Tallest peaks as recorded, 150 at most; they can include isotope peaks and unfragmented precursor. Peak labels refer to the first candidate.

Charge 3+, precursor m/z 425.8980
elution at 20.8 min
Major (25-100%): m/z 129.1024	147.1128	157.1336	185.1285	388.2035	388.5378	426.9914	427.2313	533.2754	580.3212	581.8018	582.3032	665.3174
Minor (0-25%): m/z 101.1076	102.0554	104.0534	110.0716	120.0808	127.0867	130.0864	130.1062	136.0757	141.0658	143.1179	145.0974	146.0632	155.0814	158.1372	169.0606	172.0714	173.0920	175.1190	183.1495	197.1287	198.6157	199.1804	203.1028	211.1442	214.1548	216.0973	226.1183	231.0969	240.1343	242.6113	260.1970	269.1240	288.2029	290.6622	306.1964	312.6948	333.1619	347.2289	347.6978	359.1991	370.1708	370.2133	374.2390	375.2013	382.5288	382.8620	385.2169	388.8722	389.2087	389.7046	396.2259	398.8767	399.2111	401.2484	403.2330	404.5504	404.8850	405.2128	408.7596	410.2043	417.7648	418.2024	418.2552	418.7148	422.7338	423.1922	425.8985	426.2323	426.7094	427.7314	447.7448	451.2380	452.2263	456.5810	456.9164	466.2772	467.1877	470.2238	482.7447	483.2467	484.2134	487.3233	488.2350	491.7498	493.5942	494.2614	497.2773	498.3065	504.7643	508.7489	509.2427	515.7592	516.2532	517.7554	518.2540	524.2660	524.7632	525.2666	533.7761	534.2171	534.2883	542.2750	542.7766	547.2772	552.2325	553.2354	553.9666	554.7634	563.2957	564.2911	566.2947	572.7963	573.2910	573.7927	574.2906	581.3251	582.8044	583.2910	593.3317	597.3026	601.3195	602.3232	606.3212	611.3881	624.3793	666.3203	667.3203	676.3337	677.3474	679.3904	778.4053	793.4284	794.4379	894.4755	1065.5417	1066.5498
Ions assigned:
147.11 → y1
466.28 → y3
580.32 → y4
290.66 → y4 2+
679.39 → y5
793.43 → y6
894.48 → y7
447.74 → y7 2+
504.76 → y8 2+
1065.54 → y9
533.28 → y9 2+
581.80 → y10 2+
388.20 → y10 3+
211.14 → b2
597.30 → b6
129.10 → y1-H2O
130.09 → y1-NH3
563.30 → y4-NH3
524.27 → y9-H2O 2+
524.76 → y9-NH3 2+
572.80 → y10-H2O 2+
573.29 → y10-NH3 2+
183.15 → a2
425.90 → parent 3+
269.12 → internal-PGN
370.17 → internal-PGNT
484.21 → internal-PGNTN
101.11 → immonium K
136.08 → immonium Y
130.11 → y1-H2O iso1
388.54 → y10 3+ iso1
388.87 → y10 3+ iso2
389.21 → y10 3+ iso3
426.23 → parent 3+ iso1
525.27 → y9-NH3 2+ iso1
533.78 → y9 2+ iso1
573.79 → y10-NH3 2+ iso1
574.29 → y10-NH3 2+ iso2
581.33 → y4 iso1
582.30 → y10 2+ iso1
582.80 → y10 2+ iso2
794.44 → y6 iso1
1066.55 → y9 iso1
Candidate peptides:
- LPGNTNVNYRK 0.99
Calculated monoisotopic mass: 1274.6731 Da; Precursor error: -0.8 ppm; Neutral mass: 1274.672 Da

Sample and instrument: The sample material stems from Homo sapiens. Conditions of this sample: strain: U2OS; treatment: hydroxyurea; time: 2 h; extract: His10-SUMO-2 conjugate purification (denaturing). The protein sample was treated with trypsin for digestion. Dissociation method: HCD.